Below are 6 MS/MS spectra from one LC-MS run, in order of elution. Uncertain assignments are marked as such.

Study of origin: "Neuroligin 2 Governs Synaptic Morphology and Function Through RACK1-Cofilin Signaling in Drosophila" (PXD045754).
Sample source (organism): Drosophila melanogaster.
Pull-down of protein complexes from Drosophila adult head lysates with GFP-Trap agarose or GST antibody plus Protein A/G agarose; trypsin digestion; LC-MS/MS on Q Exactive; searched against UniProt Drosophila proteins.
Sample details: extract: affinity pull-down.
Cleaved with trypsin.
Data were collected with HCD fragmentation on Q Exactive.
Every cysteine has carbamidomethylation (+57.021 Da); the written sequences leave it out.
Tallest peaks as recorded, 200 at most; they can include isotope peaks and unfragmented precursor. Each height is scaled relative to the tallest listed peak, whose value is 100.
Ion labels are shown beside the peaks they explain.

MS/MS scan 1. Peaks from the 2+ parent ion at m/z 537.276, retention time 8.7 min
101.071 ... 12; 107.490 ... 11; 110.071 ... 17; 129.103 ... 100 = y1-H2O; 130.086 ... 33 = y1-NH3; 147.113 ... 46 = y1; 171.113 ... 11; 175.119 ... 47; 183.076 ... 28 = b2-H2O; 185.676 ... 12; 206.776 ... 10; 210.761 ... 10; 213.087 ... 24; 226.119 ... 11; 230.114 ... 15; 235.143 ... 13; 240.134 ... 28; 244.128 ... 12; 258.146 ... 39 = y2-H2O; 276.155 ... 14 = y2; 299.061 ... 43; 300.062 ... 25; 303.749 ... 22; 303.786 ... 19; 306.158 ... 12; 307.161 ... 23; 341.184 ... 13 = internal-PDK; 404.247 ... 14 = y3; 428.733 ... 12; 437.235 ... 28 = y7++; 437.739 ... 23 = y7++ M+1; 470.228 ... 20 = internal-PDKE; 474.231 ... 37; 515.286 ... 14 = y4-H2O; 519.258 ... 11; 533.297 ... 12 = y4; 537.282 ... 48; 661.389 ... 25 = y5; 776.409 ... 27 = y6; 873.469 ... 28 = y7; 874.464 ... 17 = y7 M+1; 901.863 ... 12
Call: (+42.01)-SAPDKEKEK
Chance of being right: 99%
Modifications: acetylation on the N-terminus; Molecular formula: C45H76N12O18; Monoisotopic mass: 1072.5401 Da; Cleavages seen: 7 of 8; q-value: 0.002; Residues whose order the peaks leave open: S1-A2

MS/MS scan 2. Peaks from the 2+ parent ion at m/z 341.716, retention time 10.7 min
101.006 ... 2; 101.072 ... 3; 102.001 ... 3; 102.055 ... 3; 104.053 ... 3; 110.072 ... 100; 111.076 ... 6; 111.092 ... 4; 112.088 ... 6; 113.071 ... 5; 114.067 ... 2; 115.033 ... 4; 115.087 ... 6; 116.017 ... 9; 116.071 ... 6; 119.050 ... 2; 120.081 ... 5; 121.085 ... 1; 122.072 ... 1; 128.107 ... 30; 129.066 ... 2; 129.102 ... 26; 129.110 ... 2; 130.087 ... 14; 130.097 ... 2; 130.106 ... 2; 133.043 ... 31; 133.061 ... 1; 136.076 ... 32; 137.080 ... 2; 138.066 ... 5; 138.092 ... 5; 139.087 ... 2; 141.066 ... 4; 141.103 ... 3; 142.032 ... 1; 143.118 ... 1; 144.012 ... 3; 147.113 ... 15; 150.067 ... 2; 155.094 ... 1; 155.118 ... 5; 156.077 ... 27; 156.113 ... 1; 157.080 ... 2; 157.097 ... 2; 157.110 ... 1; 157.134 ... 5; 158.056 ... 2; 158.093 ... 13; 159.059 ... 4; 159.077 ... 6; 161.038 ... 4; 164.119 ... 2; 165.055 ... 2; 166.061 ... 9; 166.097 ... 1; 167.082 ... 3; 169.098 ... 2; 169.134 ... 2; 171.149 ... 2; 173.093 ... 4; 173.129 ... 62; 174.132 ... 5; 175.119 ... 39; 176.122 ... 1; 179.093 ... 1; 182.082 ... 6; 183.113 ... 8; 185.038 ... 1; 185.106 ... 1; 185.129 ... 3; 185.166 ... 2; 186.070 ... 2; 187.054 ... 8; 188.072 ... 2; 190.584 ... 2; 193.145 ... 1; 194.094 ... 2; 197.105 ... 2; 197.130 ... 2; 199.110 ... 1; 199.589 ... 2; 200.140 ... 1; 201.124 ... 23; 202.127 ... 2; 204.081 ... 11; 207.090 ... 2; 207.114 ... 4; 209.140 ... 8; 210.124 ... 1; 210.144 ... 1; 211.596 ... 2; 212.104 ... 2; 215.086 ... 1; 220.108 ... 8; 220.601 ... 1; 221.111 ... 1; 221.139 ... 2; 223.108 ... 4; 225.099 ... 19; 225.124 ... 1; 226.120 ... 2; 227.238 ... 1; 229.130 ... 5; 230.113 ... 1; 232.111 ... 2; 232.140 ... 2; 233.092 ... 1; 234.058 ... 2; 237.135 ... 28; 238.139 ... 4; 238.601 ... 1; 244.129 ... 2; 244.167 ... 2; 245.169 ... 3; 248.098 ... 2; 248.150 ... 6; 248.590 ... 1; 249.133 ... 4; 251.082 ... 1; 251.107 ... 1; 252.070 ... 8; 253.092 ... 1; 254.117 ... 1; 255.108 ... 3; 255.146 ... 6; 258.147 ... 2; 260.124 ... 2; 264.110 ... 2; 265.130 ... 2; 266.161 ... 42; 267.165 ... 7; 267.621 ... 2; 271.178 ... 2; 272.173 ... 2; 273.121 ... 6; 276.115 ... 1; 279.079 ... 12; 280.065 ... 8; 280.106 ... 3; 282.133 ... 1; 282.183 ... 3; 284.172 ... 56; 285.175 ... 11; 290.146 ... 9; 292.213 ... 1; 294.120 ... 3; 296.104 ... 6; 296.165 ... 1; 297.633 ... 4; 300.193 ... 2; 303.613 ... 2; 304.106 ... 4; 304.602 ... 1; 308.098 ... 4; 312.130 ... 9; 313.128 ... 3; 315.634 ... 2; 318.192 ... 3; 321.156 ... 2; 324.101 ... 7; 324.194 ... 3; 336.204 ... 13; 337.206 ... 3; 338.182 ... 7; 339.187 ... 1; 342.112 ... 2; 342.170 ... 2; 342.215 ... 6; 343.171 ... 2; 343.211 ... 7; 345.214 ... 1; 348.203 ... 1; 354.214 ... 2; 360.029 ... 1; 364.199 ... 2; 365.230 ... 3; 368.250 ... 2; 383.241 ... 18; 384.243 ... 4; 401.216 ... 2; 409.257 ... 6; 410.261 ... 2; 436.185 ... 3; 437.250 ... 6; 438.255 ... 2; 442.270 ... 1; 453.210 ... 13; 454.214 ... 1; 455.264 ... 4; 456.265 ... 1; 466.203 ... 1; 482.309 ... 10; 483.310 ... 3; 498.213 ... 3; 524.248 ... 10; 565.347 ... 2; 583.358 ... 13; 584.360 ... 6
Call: unassigned

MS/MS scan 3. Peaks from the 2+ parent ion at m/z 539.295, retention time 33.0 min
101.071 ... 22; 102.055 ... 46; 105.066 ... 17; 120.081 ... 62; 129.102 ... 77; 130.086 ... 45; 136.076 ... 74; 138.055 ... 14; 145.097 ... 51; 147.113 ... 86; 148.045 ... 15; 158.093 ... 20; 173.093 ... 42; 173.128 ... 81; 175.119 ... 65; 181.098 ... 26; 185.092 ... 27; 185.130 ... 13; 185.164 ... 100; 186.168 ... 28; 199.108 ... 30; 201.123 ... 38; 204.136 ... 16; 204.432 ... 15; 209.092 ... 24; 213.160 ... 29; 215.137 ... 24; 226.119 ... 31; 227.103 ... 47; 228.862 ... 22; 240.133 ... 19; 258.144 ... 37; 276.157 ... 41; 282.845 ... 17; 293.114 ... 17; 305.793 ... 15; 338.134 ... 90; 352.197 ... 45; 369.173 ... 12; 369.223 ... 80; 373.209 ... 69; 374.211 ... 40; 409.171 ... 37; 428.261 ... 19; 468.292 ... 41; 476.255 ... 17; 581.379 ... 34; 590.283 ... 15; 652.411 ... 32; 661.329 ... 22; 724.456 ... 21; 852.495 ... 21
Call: no peptide assigned

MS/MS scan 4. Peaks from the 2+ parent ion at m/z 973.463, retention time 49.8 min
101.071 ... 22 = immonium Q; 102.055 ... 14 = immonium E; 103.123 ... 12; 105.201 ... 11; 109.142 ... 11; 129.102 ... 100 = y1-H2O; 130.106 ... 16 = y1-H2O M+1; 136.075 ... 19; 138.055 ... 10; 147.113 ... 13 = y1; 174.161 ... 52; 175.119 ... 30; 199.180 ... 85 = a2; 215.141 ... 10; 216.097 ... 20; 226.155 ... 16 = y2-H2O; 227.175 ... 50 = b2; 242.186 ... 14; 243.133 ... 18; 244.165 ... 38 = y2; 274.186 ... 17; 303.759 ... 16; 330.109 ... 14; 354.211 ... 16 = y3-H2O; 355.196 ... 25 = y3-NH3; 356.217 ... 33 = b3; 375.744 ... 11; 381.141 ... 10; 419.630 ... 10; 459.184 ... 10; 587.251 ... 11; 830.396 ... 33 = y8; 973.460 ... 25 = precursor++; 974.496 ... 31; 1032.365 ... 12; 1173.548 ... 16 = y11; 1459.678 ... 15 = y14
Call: LIEMSQADEVSGGQEQPK
Chance of being right: 90%
Modifications: none; Molecular formula: C80H132N22O32S; Monoisotopic mass: 1944.9099 Da; Cleavages seen: 7 of 17; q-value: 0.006; Residues whose order the peaks leave open: S5-A7, D8-V10, S11-Q16

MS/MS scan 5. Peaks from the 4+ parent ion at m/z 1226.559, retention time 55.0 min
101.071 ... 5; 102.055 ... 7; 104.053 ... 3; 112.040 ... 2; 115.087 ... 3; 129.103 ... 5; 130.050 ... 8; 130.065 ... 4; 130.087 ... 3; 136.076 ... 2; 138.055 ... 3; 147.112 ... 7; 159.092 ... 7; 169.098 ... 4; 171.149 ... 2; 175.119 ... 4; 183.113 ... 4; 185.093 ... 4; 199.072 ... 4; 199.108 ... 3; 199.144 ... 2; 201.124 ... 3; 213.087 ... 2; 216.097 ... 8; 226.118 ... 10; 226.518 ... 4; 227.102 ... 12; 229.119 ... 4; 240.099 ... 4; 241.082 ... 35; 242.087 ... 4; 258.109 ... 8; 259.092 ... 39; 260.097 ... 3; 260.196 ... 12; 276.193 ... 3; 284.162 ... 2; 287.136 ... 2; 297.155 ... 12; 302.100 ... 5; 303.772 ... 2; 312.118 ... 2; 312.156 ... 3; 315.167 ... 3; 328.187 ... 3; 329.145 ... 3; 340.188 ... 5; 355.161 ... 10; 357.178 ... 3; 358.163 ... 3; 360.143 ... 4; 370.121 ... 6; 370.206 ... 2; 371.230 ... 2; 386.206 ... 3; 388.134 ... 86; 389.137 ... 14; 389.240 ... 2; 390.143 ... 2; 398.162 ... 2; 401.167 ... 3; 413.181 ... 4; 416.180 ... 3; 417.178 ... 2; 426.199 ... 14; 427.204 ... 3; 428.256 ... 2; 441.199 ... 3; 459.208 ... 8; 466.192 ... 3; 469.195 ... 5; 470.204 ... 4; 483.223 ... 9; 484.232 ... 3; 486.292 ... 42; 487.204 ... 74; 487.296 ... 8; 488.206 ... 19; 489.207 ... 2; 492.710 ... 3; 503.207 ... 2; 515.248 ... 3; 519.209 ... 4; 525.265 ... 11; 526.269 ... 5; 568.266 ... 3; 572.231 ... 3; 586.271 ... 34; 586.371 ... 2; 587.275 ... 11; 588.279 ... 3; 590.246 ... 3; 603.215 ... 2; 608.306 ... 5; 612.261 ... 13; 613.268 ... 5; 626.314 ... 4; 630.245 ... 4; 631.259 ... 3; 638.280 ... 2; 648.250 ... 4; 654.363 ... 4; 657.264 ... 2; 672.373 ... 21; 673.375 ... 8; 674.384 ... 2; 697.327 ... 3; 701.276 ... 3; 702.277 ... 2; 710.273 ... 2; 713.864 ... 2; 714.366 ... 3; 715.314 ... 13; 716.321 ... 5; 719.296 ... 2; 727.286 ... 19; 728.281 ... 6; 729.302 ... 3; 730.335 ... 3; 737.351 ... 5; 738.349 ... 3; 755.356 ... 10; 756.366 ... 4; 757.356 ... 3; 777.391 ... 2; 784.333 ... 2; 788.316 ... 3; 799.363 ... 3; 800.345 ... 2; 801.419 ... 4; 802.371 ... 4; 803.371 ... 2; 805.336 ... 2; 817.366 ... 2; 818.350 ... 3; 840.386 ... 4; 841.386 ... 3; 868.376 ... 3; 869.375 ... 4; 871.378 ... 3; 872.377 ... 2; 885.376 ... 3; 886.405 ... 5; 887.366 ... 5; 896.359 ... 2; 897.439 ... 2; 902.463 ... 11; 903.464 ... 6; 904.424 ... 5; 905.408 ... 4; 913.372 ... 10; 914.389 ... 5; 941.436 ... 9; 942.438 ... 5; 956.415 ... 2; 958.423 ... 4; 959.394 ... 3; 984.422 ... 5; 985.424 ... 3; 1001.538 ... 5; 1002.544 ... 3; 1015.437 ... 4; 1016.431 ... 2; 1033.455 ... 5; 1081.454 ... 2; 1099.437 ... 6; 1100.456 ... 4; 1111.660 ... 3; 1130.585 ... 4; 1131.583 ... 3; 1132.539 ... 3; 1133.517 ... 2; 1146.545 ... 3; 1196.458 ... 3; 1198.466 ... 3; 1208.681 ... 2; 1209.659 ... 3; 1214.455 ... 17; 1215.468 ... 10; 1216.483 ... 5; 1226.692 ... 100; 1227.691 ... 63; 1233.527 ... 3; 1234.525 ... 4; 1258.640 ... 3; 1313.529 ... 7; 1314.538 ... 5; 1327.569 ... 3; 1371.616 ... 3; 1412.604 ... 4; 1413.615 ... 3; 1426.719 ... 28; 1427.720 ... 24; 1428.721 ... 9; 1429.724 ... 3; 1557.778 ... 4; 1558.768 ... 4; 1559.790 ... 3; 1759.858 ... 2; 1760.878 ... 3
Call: no reliable match

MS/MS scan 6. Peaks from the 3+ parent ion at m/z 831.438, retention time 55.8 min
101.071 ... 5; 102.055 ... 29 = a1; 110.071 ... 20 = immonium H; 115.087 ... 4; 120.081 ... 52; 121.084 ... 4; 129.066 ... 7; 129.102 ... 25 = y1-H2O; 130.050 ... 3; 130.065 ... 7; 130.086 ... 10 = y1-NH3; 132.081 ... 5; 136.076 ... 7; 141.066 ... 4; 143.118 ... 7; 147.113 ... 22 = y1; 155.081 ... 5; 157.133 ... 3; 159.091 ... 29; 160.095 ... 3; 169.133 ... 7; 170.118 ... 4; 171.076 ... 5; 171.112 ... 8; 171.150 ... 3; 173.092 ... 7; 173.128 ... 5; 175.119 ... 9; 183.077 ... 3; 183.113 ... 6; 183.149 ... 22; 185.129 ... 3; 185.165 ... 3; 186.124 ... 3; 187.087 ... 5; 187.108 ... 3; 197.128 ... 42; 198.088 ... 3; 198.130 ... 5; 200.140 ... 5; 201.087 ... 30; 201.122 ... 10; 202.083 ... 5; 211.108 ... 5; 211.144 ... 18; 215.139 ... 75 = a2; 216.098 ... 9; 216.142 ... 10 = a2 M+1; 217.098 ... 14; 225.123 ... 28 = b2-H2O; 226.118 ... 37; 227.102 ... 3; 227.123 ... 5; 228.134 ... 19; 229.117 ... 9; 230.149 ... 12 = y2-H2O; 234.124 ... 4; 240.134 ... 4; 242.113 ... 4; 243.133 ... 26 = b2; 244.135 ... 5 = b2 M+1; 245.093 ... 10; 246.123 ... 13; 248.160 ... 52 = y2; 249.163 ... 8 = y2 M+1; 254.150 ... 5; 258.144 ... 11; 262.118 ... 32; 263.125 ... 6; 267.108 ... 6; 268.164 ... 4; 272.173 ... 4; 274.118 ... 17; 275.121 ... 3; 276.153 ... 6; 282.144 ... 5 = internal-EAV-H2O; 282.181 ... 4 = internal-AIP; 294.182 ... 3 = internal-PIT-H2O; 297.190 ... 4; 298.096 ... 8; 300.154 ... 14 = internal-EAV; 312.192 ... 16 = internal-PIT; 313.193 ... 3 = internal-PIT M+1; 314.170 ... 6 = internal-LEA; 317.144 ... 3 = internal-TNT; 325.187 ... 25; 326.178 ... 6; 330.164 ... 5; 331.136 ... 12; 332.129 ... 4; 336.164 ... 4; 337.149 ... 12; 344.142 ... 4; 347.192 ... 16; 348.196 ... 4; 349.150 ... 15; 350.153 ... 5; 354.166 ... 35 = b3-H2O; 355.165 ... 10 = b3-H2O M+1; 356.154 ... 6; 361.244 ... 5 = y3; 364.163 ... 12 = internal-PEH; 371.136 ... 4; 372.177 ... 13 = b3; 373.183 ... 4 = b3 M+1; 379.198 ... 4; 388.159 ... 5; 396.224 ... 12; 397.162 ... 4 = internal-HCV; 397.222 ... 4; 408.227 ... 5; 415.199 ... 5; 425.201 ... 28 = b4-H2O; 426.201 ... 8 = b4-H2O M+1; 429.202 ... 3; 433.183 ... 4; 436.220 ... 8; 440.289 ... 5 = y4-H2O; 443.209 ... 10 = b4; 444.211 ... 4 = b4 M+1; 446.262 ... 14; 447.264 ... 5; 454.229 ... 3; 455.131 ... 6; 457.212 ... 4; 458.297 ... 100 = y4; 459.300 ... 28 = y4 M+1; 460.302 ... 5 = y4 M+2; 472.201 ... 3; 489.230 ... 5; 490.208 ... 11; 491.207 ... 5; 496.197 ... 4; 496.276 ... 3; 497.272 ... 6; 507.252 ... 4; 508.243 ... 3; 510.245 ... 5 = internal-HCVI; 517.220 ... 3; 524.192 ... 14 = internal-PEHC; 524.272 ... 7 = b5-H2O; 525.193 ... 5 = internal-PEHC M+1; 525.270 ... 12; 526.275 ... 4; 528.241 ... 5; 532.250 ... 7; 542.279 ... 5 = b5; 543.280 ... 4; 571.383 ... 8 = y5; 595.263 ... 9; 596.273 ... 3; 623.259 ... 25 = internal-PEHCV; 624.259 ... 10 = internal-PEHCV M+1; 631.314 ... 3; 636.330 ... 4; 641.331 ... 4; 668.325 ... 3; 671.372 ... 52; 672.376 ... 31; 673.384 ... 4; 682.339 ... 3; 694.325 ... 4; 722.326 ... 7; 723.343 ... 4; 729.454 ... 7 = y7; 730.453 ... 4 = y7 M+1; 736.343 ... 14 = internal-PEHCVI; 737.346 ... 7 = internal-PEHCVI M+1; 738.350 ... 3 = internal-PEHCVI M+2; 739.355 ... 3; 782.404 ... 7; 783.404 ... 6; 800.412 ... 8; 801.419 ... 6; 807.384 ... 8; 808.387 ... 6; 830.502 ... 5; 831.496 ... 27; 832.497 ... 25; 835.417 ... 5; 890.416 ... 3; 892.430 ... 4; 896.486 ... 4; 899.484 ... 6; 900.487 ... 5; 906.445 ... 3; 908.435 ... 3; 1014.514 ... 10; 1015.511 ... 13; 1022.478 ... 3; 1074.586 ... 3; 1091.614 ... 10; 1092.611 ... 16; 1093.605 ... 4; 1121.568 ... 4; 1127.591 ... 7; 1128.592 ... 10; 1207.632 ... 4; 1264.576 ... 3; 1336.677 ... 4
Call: ELEAVVPEHCVIATNTSAIPITK
Chance of being right: 90%
Modifications: only the fixed ones; Molecular formula: C109H182N28O36S; Monoisotopic mass: 2491.2992 Da; Cleavages seen: 10 of 22; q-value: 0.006; Residues whose order the peaks leave open: E1-L2, V6-T16, S17-A18